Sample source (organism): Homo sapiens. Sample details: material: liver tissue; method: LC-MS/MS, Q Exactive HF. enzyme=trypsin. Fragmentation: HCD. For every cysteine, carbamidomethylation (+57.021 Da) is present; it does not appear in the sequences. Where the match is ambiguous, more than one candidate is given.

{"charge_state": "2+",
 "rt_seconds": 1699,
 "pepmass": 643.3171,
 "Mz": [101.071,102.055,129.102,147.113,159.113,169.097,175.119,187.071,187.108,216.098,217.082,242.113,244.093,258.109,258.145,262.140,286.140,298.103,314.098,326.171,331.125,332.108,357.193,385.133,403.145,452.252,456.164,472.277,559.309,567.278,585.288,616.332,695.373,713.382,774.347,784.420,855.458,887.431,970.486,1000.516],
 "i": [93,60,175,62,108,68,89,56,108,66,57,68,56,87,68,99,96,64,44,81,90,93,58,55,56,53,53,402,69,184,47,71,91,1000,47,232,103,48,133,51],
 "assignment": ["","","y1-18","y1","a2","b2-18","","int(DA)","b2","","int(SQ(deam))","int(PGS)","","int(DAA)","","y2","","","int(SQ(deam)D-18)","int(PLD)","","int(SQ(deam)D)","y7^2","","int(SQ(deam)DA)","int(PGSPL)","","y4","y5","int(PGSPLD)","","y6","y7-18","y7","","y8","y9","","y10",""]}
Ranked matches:
1. VSQ(deam)DAAPGSPLDK [0.98]
Mods: deamidation on Q3
Formula: C54H88N14O22
Calculated mass: 1284.6198 Da
Precursor error: -0.1 ppm
Intensity explained: 78%
Protein match: Hydroxymethylglutaryl-CoA synthase, mitochondrial (HMGCS2, P54868)
Residues: 425-437
Neutral mass: 1284.620 Da
Order not fixed by the main ion series: V1-S2, P10-L11